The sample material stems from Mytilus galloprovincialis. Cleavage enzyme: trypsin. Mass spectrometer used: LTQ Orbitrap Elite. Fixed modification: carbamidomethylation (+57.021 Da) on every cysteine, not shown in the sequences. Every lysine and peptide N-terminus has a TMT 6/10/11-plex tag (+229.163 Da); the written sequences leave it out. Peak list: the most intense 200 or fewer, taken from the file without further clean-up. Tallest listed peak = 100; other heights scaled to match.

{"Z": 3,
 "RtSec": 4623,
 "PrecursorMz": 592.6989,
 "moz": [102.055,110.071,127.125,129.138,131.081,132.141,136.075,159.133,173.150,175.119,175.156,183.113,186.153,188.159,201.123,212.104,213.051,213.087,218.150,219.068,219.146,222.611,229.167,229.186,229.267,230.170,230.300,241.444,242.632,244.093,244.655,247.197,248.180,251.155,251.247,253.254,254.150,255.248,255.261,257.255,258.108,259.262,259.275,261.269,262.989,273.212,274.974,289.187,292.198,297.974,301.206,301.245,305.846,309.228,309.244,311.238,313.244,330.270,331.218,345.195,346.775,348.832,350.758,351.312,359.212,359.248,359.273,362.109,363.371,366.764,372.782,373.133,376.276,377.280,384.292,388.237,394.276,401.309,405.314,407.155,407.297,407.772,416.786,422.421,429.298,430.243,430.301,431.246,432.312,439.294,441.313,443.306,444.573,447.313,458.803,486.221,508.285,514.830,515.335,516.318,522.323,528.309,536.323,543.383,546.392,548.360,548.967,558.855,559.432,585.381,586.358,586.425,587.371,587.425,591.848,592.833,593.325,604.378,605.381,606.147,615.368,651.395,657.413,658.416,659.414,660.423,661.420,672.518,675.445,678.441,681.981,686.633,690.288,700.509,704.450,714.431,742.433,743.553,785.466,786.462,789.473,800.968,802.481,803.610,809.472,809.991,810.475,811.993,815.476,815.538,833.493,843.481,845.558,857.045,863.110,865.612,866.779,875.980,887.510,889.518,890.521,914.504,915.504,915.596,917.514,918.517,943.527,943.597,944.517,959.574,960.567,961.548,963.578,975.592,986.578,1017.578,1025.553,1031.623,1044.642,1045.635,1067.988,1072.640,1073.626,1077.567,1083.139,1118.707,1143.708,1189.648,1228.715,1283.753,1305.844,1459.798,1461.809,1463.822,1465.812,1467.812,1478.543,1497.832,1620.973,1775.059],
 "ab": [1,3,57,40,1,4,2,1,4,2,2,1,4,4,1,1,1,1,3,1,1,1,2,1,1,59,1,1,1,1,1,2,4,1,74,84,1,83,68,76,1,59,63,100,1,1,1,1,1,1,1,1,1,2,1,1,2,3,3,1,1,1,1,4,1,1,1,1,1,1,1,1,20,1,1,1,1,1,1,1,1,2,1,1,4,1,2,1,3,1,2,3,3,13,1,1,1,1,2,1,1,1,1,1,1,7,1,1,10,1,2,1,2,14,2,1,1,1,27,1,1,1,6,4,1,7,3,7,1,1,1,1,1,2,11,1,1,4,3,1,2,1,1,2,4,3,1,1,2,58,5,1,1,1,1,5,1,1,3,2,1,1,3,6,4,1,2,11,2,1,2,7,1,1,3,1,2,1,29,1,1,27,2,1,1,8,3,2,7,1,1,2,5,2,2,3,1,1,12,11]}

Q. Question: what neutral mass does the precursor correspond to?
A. From (m/z − 1.00728) × 3 we get 1775.075 Da.

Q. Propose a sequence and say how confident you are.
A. KIDQEVGTAK
Estimated confidence: 99%

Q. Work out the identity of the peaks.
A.
102.055 → immonium E
127.125 → reporter ion
129.138 → reporter ion
230.170 → cleaved tag
350.758 → b2²⁺
359.248 → y1-NH3
373.133 → DQE internal
376.276 → y1
377.280 → y1 iso1
429.298 → y2-H2O
430.301 → y2-H2O iso1
447.313 → y2
486.221 → IDQE internal
528.309 → b5-NH3²⁺
548.360 → y3
559.432 → a1
586.358 → b6²⁺
587.371 → y4-H2O
587.425 → b1
605.381 → y4
672.518 → a2
700.509 → b2
704.450 → y5
815.476 → y6-H2O
815.538 → b3
833.493 → y6
943.597 → b4
944.517 → y7-NH3
961.548 → y7
1044.642 → a5
1072.640 → b5

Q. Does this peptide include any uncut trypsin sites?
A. 1 left uncut: after K1.

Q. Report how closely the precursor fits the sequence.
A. The calculated m/z is 592.6993, so the error is -0.7 ppm.

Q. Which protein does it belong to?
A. Charged multivesicular body protein 4 (MGAL_10B035934, A0A8B6C563), residues 45 to 54.

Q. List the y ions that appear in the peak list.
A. y1, y2, y3, y4, y5, y6 and y7.